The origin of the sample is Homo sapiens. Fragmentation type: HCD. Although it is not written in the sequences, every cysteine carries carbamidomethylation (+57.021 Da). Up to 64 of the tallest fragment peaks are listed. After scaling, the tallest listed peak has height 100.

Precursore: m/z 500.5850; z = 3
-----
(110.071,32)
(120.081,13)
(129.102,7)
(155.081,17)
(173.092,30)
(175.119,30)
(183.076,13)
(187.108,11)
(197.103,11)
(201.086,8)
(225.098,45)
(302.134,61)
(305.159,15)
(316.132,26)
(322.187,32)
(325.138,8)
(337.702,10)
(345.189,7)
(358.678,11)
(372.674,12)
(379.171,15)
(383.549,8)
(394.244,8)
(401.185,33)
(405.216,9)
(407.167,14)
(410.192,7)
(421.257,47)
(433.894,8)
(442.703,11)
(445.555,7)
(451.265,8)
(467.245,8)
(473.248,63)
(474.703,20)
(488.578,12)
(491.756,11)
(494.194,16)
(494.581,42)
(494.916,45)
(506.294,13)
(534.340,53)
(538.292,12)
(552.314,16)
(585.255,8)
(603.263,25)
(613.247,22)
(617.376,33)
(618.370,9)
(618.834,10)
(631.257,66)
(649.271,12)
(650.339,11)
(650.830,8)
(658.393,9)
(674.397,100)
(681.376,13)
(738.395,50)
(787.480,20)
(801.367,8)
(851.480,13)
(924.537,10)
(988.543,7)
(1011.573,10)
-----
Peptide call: EASHSHLGM[+15.9949]LVFR
How sure: 0.99
Mods: oxidation on M9
Formula: C65H102N20O19S
Calculated mass: 1498.7351 Da
Precursor error: -1.3 ppm
Species: Homo sapiens
Observed mass: 1498.733 Da
Order not fixed by the main ion series: E1-A2, S3-H4
Ions assigned:
| m/z | ion |
|---|---|
| 175.119 | y1 |
| 322.187 | y2 |
| 421.257 | y3 |
| 534.340 | y4 |
| 681.376 | y5 |
| 738.395 | y6 |
| 851.480 | y7 |
| 988.543 | y8 |
| 538.292 | y9 2+ |
| 650.339 | y11 2+ |
| 433.894 | y11 3+ |
| 201.086 | b2 |
| 649.271 | b6 |
| 325.138 | b6 2+ |
| 410.192 | b8 2+ |
| 305.159 | y2-NH3 |
| 617.376 | y5-CH4SO |
| 674.397 | y6-CH4SO |
| 787.480 | y7-CH4SO |
| 924.537 | y8-CH4SO |
| 1011.573 | y9-CH4SO |
| 506.294 | y9-CH4SO 2+ |
| 183.076 | b2-H2O |
| 407.167 | b4-H2O |
| 494.194 | b5-H2O |
| 631.257 | b6-H2O |
| 316.132 | b6-H2O 2+ |
| 372.674 | b7-H2O 2+ |
| 801.367 | b8-H2O |
| 401.185 | b8-H2O 2+ |
| 474.703 | b9-H2O 2+ |
| 173.092 | a2 |
| 494.581 | parent-H2O 3+ |
| 494.916 | parent-NH3 3+ |
| 197.103 | int SH-CO |
| 225.098 | int SH |
| 110.071 | imm. H |
| 120.081 | imm. F |